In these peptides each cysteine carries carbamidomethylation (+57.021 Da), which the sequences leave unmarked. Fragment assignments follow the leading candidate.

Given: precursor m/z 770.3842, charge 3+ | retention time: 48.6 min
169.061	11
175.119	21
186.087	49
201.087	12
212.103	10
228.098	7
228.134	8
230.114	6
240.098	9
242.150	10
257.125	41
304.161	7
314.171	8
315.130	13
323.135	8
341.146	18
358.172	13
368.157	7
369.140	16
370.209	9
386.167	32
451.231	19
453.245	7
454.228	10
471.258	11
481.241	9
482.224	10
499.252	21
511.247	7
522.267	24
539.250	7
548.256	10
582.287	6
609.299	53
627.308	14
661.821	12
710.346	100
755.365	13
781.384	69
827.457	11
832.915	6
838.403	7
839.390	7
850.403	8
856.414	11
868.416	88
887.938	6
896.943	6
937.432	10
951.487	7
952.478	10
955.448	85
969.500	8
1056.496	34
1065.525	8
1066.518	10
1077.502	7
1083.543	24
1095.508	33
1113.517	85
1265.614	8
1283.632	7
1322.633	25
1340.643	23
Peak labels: y1+ (175.12) | y2+ (304.16) | y3+ (451.23) | y4+ (522.27) | y5+ (609.30) | y6+ (710.35) | y7+ (781.38) | y8+ (868.42) | y9+ (955.45) | y10+ (1056.50) | y11+ (1113.52) | y13+ (1283.63) | y14+ (1340.64) | b2+ (186.09) | b3+ (257.13) | b4+ (386.17) | b5+ (499.25) | b6+ (627.31) | b7+ (755.37) | b8+ (856.41) | b9+ (969.50) | b11+ (1083.54) | y8-H2O+ (850.40) | y9-H2O+ (937.43) | y11-H2O+ (1095.51) | y11-H2O++ (548.26) | y13-H2O+ (1265.61) | y14-H2O+ (1322.63) | y14-H2O++ (661.82) | y17-H2O++ (832.92) | y18-H2O++ (896.94) | b2-NH3+ (169.06) | b3-NH3+ (240.10) | b4-H2O+ (368.16) | b4-NH3+ (369.14) | b5-H2O+ (481.24) | b5-NH3+ (482.22) | b8-H2O+ (838.40) | b8-NH3+ (839.39) | b9-H2O+ (951.49) | b9-NH3+ (952.48) | b11-H2O+ (1065.53) | b11-NH3+ (1066.52) | a4+ (358.17) | a5+ (471.26) | internal AE (201.09) | internal QT-H2O (212.10) | internal LGG (228.13) | internal QT (230.11) | internal LQ (242.15) | internal AEL (314.17) | internal NAE (315.13) | internal LQQ (370.21)
Matches:
#1 ANAELQQTLGGLGTSSATSAFER (prob. 0.99)
Formula: C96H157N29O37 | Monoisotopic mass: 2308.1295 Da | Error: +0.5 ppm | Bonds covered: 21 of 22 | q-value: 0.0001 | Measured neutral mass: 2308.131 Da | Order not fixed by the main ion series: A1-N2

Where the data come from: Sampled organism(s): Synechocystis sp. PCC 6803 substr. GT-I. Peptides were generated by digestion with trypsin. The mass spectrometer used was Q Exactive HF, with HCD as the fragmentation method.